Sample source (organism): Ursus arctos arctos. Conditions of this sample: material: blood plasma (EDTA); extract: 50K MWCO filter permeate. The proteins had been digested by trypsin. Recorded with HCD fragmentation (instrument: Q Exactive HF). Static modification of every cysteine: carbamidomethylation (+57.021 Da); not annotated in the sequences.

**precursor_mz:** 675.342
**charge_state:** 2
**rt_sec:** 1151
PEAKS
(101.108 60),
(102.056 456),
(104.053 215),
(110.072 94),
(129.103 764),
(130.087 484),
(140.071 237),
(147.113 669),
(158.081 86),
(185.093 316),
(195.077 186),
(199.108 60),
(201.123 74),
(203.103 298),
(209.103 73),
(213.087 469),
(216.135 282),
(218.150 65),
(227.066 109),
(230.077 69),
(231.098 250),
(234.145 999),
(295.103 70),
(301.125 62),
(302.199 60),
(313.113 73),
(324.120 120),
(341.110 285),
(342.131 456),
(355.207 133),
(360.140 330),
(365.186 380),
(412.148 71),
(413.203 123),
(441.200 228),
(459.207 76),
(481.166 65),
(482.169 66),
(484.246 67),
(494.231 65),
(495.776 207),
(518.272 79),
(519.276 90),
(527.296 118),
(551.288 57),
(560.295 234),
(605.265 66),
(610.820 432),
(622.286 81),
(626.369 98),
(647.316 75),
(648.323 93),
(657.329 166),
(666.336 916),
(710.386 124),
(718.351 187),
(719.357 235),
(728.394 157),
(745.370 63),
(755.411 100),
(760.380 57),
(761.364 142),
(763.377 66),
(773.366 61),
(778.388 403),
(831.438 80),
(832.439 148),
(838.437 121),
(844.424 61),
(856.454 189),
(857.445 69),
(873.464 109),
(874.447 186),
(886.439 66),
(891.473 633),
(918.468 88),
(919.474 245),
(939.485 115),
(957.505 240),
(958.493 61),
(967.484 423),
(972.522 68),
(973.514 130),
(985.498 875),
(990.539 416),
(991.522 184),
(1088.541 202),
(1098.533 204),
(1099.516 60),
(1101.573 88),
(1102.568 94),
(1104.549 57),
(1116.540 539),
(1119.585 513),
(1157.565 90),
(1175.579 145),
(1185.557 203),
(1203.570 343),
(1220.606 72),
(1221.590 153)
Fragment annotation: 147.113: y1 +K, 234.145: y2 +S, 365.186: y3 +M, 494.231: y4 +E, 622.286: y5 +Q, 778.388: y6 +R, 891.473: y7 +L, 990.539: y8 +V, 495.776: y8++, 1119.585: y9 +E, 560.295: y9++, 610.820: y10++ +T, 231.098: b2 +ET, 360.140: b3 +E, 459.207: b4 +V, 728.394: b6 +LR, 856.454: b7 +Q, 985.498: b8 +E, 1116.540: b9 +M, 1203.570: b10 +S, 129.103: y1-H2O, 130.087: y1-NH3, 216.135: y2-H2O, 605.265: y5-NH3, 760.380: y6-H2O, 761.364: y6-NH3, 873.464: y7-H2O, 874.447: y7-NH3, 973.514: y8-NH3, 1101.573: y9-H2O, 551.288: y9-H2O++, 213.087: b2-H2O, 342.131: b3-H2O, 441.200: b4-H2O, 710.386: b6-H2O, 838.437: b7-H2O, 967.484: b8-H2O, 484.246: b8-H2O++, 1098.533: b9-H2O, 1099.516: b9-NH3, 1185.557: b10-H2O, 102.056: a1, 203.103: a2, 957.505: a8, 1088.541: a9, 1175.579: a10, 666.336: parent-H2O++, 527.296: internal LRQE, 101.108: immonium K, 104.053: immonium M, 1102.568: y9-H2O 13C
Hits: {"ETEVLRQEMSK": 0.99}
Modified residues: none
Elemental formula: C55H96N16O21S
Share of listed intensity explained: 74%
Neutral mass: 1348.669 Da